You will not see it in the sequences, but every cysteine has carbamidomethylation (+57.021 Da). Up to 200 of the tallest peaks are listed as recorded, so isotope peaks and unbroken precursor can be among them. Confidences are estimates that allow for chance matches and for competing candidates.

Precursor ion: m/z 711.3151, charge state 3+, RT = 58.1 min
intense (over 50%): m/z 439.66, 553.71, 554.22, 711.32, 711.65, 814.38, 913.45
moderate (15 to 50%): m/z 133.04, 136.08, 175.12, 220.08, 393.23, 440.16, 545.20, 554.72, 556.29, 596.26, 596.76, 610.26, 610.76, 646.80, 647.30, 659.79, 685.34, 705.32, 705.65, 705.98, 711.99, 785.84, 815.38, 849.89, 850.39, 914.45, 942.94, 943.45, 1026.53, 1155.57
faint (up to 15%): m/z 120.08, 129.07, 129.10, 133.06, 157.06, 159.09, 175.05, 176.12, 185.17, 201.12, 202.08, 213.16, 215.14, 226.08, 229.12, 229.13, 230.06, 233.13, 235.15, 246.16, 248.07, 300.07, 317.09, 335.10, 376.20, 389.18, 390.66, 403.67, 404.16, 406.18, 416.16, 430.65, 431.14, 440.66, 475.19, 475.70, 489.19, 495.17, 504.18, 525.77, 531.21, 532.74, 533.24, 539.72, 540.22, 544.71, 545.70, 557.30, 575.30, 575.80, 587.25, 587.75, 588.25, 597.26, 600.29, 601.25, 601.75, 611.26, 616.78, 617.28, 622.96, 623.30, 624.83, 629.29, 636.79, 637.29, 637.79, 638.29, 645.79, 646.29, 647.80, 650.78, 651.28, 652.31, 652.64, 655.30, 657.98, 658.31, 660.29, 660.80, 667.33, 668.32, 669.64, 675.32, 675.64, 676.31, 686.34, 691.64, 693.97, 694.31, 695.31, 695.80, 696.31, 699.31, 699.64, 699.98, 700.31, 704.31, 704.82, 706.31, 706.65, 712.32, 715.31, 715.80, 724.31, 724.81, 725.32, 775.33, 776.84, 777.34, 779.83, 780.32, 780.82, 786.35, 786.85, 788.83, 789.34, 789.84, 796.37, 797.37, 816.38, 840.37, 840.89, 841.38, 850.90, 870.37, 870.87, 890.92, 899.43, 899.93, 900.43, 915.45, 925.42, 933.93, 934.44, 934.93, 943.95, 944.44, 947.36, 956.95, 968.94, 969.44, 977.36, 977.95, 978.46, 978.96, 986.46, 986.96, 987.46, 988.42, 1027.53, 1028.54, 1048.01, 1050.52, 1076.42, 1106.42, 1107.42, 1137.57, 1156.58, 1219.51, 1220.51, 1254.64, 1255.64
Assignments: {"175.12": "y1 +R", "246.16": "y2 +A", "393.23": "y3 +F", "556.29": "y4 +Y", "685.34": "y5 +E", "814.38": "y6 +E", "913.45": "y7 +V", "1026.53": "y8 +I", "1155.57": "y9 +E", "1254.64": "y10 +V", "704.31": "y11^2+ +D[Cation:Ca]", "785.84": "y12^2+ +Y", "849.89": "y13^2+ +K", "899.43": "y14^2+ +V", "942.94": "y15^2+ +S", "986.46": "y16^2+ +S", "657.98": "y16^3+", "248.07": "b2 +CS", "335.10": "b3 +S", "439.66": "b7^2+", "489.19": "b8^2+ +V", "1106.42": "b9 +E", "553.71": "b9^2+", "1219.51": "b10 +I", "610.26": "b10^2+", "659.79": "b11^2+ +V", "724.31": "b12^2+ +E", "788.83": "b13^2+ +E", "870.37": "b14^2+ +Y", "229.13": "y2-NH3", "376.20": "y3-NH3", "667.33": "y5-H2O", "796.37": "y6-H2O", "1137.57": "y9-H2O", "695.31": "y11-H2O^2+", "695.80": "y11-NH3^2+", "776.84": "y12-H2O^2+", "840.89": "y13-H2O^2+", "841.38": "y13-NH3^2+", "933.93": "y15-H2O^2+", "934.44": "y15-NH3^2+", "977.95": "y16-NH3^2+", "230.06": "b2-H2O", "317.09": "b3-H2O", "416.16": "b4-H2O", "430.65": "b7-H2O^2+", "431.14": "b7-NH3^2+", "544.71": "b9-H2O^2+", "545.20": "b9-NH3^2+", "601.25": "b10-H2O^2+", "650.78": "b11-H2O^2+", "715.31": "b12-H2O^2+", "715.80": "b12-NH3^2+", "779.83": "b13-H2O^2+", "780.32": "b13-NH3^2+", "133.04": "a1", "220.08": "a2", "705.32": "p-H2O^3+", "705.65": "p-NH3^3+", "711.32": "p^3+", "185.17": "internal IV-CO", "201.12": "internal VE-CO", "213.16": "internal IV", "229.12": "internal VE", "120.08": "immonium F", "136.08": "immonium Y", "176.12": "y1 isotope", "440.16": "b7^2+ isotope", "440.66": "b7^2+ 2nd isotope", "545.70": "b9-NH3^2+ isotope", "554.22": "b9^2+ isotope", "554.72": "b9^2+ 2nd isotope", "557.30": "y4 isotope", "601.75": "b10-H2O^2+ isotope", "610.76": "b10^2+ isotope", "611.26": "b10^2+ 2nd isotope", "651.28": "b11-H2O^2+ isotope", "658.31": "y16^3+ isotope", "660.29": "b11^2+ isotope", "660.80": "b11^2+ 2nd isotope", "686.34": "y5 isotope", "704.82": "y11^2+ isotope", "705.98": "p-NH3^3+ isotope", "706.31": "p-NH3^3+ 2nd isotope", "706.65": "p-NH3^3+ 3rd isotope", "711.65": "p^3+ isotope", "711.99": "p^3+ 2nd isotope", "712.32": "p^3+ 3rd isotope", "724.81": "b12^2+ isotope", "725.32": "b12^2+ 2nd isotope", "777.34": "y12-H2O^2+ isotope", "780.82": "b13-NH3^2+ isotope", "786.35": "y12^2+ isotope", "786.85": "y12^2+ 2nd isotope", "789.34": "b13^2+ isotope", "789.84": "b13^2+ 2nd isotope", "797.37": "y6-H2O isotope", "815.38": "y6 isotope", "816.38": "y6 2nd isotope", "850.39": "y13^2+ isotope", "850.90": "y13^2+ 2nd isotope", "870.87": "b14^2+ isotope", "914.45": "y7 isotope", "915.45": "y7 2nd isotope", "934.93": "y15-NH3^2+ isotope", "943.45": "y15^2+ isotope", "943.95": "y15^2+ 2nd isotope", "944.44": "y15^2+ 3rd isotope", "978.46": "y16-NH3^2+ isotope", "978.96": "y16-NH3^2+ 2nd isotope", "986.96": "y16^2+ isotope", "987.46": "y16^2+ 2nd isotope", "1027.53": "y8 isotope", "1028.54": "y8 2nd isotope", "1107.42": "b9 isotope", "1156.58": "y9 isotope", "1220.51": "b10 isotope", "1255.64": "y10 isotope"}
Best match: CSSVKYDVEIVEEYFAR + a calcium ion in place of two protons (+37.947 Da) (site open), 90%

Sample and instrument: The protease here was trypsin. Mass spectrometer Orbitrap Exploris 480, fragmentation HCD.